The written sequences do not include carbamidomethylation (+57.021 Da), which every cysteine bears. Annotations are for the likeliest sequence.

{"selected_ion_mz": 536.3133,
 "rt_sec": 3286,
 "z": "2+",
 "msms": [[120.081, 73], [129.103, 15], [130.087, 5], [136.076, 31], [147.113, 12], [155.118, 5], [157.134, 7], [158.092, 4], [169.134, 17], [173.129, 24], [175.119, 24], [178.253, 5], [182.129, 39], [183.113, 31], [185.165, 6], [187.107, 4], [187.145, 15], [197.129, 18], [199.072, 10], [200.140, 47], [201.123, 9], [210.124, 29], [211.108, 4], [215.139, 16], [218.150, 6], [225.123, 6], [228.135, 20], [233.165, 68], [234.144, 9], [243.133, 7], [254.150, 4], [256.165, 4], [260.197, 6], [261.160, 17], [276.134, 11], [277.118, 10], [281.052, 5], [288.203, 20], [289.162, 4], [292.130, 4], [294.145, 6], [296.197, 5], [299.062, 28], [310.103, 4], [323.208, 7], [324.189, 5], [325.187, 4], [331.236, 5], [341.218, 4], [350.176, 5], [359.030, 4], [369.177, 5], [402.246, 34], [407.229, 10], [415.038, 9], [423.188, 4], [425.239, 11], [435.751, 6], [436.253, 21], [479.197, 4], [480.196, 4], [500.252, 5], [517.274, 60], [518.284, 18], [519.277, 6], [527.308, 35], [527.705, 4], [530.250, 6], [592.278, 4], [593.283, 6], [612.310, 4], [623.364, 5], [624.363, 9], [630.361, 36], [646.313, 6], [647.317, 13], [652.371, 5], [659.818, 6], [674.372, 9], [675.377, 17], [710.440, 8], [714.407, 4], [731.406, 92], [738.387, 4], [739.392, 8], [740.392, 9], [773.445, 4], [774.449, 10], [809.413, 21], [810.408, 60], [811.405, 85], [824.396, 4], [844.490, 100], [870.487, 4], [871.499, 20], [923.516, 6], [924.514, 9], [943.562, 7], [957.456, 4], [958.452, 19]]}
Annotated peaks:
m/z 175.12: y1 +R
m/z 289.16: y2 +N
m/z 402.25: y3 +L
m/z 517.27: y4 +D
m/z 630.36: y5 +I
m/z 731.41: y6 +T
m/z 844.49: y7 +I
m/z 943.56: y8 +V
m/z 228.14: b2 +QV
m/z 341.22: b3 +I
m/z 158.09: y1-NH3
m/z 500.25: y4-NH3
m/z 210.12: b2-H2O
m/z 211.11: b2-NH3
m/z 323.21: b3-H2O
m/z 324.19: b3-NH3
m/z 425.24: b4-NH3
m/z 652.37: b6-H2O
m/z 200.14: a2
m/z 527.31: prec-H2O++
Possible peptides: {"QVITIDLNR": "very high"}
Modifications: none
Calculated mass: 1070.6084 Da
Precursor error: +3.4 ppm
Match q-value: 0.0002
Termini: one end was not made by the enzyme
Order not shown by the fragments: none

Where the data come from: In terms of species, the sample is from Moorella thermoacetica ATCC 39073. Conditions of this sample: strain: ATCC 39073. Digestion of the proteins employed trypsin. Acquisition: HCD on Orbitrap Fusion Lumos.